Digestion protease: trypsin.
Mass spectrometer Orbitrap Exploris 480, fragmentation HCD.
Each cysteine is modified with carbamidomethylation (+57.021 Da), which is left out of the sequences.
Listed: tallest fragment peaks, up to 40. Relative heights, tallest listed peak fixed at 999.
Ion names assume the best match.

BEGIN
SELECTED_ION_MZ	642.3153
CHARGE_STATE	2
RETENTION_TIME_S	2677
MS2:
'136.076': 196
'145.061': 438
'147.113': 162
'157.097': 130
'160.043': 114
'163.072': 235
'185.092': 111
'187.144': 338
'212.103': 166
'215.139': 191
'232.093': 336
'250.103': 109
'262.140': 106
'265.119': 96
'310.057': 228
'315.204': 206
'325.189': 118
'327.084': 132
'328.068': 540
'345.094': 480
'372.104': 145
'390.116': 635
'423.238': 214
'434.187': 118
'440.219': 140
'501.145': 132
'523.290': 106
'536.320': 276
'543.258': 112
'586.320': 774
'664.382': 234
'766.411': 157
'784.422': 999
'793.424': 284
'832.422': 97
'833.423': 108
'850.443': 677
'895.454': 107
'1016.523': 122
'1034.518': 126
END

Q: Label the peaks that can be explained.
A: 163.072: y_2 +GS, 250.103: y_3 +S, 434.187: y_5 +PS, 215.139: b_2 +TL, 423.238: b_4 +AH, 536.320: b_5 +L, 664.382: b_6 +Q, 793.424: b_7 +E, 850.443: b_8 +G, 1034.518: b_10 +PS, 145.061: y_2-H2O, 232.093: y_3-H2O, 832.422: b_8-H2O, 833.423: b_8-NH3, 1016.523: b_10-H2O, 187.144: a_2

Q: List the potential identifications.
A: TLAHLQEGPSSGS, probability 0.99

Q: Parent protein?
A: Vitellogenin (VG, Q27309), residues 48 to 60 (shared; other genes: 1).